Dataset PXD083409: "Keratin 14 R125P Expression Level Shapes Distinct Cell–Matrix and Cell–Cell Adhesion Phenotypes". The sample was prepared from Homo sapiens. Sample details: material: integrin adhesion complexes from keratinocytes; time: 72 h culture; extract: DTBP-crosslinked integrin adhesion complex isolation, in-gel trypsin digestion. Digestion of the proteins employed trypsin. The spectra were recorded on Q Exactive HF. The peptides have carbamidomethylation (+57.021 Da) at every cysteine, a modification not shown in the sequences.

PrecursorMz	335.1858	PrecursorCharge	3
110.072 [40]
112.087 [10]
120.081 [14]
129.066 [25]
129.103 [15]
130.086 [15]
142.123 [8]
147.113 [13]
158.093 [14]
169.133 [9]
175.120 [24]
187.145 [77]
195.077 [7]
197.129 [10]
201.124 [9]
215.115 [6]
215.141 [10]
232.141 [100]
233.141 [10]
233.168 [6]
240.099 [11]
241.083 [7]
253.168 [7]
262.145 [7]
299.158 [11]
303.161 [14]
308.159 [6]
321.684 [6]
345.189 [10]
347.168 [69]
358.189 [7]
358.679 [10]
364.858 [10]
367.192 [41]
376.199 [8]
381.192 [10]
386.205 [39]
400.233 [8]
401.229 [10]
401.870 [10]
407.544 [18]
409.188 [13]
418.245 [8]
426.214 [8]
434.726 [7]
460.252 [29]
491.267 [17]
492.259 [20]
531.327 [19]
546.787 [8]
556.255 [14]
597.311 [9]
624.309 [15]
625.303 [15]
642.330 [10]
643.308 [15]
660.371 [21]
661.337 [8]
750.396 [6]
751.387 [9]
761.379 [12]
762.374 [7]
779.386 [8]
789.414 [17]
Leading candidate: TIEELRDK 0.99
Formula: C42H74N12O16
Error: +1.0 ppm
Bonds covered: 5 of 7
Observed mass: 1002.536 Da
Residues whose order the peaks leave open: T1-I2, R6-D7
Peaks accounted for:
a(2)+ 187.145
y(6)-H2O++ 386.205
y(5)+ 660.371
y(4)+ 531.327
y(6)+ 789.414
y(1)-H2O+ 129.103
y(1)-NH3+ 130.086
y(1)+ 147.113
b(2)+ 215.141
b(2)-H2O+ 197.129
R-NH3 immonium 112.087
y(3)+ 418.245
y(3)-H2O+ 400.233
y(5)-H2O++ 321.684